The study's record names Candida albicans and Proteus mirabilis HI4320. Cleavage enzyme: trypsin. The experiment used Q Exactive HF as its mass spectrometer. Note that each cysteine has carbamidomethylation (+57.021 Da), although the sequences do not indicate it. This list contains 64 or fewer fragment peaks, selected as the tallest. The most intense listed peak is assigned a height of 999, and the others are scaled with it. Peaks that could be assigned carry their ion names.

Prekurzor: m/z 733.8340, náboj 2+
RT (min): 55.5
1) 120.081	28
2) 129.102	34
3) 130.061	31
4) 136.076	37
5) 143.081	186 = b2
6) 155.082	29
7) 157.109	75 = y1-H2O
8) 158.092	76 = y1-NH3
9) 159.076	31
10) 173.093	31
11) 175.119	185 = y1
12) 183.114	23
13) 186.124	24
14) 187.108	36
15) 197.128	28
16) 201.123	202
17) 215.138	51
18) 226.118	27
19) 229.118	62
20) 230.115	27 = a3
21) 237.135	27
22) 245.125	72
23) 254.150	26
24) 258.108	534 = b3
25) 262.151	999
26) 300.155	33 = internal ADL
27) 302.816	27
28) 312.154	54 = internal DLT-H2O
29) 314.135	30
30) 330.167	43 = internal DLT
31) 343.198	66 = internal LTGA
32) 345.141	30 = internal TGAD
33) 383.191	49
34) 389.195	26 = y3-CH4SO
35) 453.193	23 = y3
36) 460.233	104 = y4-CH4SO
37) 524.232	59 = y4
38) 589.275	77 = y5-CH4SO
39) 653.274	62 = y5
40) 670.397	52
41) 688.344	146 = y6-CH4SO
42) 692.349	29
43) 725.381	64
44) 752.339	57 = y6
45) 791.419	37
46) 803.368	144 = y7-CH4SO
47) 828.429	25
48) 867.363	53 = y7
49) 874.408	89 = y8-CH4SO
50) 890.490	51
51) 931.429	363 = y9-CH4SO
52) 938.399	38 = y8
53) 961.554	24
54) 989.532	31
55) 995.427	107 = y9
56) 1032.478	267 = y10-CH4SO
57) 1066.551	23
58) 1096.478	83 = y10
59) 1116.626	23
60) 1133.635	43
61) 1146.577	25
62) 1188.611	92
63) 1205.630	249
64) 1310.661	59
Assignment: AADLTGADVEAMM[Oxidation]R
Confidence: toss-up
Alternatives: AADLTGADVEAM[Oxidation]MR - toss-up
The peaks do not settle the modification site.
Likely also present: RPFYQVVVTDSR [z=2] - y2 262.151, b5 692.349, b6 791.419, b7 890.490, y9 1066.551, b10 1205.630